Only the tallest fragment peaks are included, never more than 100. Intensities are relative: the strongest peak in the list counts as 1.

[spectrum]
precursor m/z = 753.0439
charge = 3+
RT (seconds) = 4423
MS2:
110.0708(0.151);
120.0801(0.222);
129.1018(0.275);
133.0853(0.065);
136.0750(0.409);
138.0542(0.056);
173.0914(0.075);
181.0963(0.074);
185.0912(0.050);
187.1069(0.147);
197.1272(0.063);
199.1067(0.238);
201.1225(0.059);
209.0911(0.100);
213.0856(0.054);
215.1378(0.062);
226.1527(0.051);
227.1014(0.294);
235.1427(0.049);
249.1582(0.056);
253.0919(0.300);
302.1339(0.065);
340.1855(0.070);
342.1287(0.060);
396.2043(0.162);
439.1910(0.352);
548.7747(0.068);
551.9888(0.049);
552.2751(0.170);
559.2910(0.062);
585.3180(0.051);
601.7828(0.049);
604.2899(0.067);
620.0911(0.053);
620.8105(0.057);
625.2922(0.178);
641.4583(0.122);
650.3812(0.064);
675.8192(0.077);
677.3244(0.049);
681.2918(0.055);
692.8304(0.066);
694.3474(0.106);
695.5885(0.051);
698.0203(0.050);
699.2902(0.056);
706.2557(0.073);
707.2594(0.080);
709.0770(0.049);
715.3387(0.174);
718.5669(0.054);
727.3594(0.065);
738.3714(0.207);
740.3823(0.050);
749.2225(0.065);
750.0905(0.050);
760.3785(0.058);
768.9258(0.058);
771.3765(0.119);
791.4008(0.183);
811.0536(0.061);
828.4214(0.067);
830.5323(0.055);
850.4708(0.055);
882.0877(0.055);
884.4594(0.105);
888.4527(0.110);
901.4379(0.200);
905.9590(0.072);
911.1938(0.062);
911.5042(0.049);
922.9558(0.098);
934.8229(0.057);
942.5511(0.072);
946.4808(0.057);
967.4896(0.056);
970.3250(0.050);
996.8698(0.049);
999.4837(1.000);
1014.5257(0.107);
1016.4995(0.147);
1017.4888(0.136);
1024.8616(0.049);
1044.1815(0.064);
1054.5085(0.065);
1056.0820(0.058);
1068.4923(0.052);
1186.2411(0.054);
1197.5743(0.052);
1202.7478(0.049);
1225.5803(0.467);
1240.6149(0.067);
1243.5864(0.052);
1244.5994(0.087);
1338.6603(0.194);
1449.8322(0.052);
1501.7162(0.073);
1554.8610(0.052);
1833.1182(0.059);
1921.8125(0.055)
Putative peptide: EPPPRPDLDPELYLSVHDPA - 0.99
Mods: none
Molecular formula: C102H153N25O33
Calculated mass: 2256.1063 Da
Precursor mass error: +1.6 ppm
Bonds covered: 10 of 19
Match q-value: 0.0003
Protein's organism: Homo sapiens
Residues whose order the peaks leave open: E1-P2, P4-D9, P10-E11, S15-V16, P19-A20
What each peak is: 110.0708 (immonium H), 136.0750 (immonium Y), 185.0912 (int PD-CO), 187.1069 (y2), 199.1067 (a2), 201.1225 (int LS), 209.0911 (b2-H2O), 213.0856 (int PD), 227.1014 (b2), 253.0919 (int HD), 302.1339 (y3), 340.1855 (int PEL), 342.1287 (int DPE), 439.1910 (y4), 548.7747 (b10-H2O²⁺), 559.2910 (b5-H2O), 620.8105 (y11²⁺), 625.2922 (y6), 694.3474 (int PRPDLD), 738.3714 (y7), 760.3785 (b13²⁺), 771.3765 (b7-H2O), 884.4594 (b8-H2O), 901.4379 (y8), 967.4896 (y17²⁺), 999.4837 (b9-H2O), 1014.5257 (y9), 1017.4888 (b9), 1225.5803 (b11-H2O), 1240.6149 (y11), 1243.5864 (b11), 1338.6603 (b12-H2O), 1501.7162 (b13-H2O)

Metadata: Organism(s): Homo sapiens. Digestion protocol: none (no protease). Acquisition: HCD on LTQ Orbitrap.